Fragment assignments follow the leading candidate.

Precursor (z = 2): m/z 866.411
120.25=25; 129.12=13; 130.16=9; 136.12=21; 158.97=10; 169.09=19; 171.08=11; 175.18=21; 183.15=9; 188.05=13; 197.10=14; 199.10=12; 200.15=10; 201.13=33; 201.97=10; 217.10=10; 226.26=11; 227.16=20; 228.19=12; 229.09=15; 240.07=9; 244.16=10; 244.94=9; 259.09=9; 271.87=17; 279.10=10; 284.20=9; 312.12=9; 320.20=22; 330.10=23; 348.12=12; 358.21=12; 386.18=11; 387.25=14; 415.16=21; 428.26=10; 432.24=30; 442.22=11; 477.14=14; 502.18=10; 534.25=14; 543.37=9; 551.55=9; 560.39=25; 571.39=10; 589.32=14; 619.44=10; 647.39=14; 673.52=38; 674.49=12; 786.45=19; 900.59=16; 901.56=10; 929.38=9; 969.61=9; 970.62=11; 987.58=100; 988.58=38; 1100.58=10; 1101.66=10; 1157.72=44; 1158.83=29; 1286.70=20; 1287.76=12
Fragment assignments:
987.58 → y(9)
1157.72 → y(11)
988.58 → y(9) isotope
673.52 → y(6)
432.24 → y(4)
1158.83 → y(11) isotope
560.39 → y(5)
175.18 → y(1)
1286.70 → y(12)
786.45 → y(7)
900.59 → y(8)
477.14 → b(4)-H3PO4
534.25 → b(5)-H3PO4
647.39 → b(6)-H3PO4
348.12 → b(3)-H3PO4
1287.76 → y(12) isotope
674.49 → y(6) isotope
970.62 → y(9)-NH3
217.10 → b(2)-H3PO4
901.56 → y(8) isotope
1100.58 → y(10)
929.38 → b(8)-NH3
543.37 → y(5)-NH3
969.61 → y(9)-H2O
Suggested sequence: FS[+79.9663]MEGISNILQSGIR, near certain
Mods: phosphorylation on S2
Calculated monoisotopic mass: 1730.8063 Da
Share of listed intensity explained: 50%
Protein match: Fasciculation and elongation protein zeta-1 (Fez1, Q8K0X8)
Position in protein: 315-329
Precursor neutral mass: 1730.807 Da
Order taken from the database: F1-M3, S12-I14

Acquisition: The biological material was derived from Mus musculus. Data were collected on Orbitrap Fusion Lumos. MS2 resolution: low (0.5 m/z tolerance).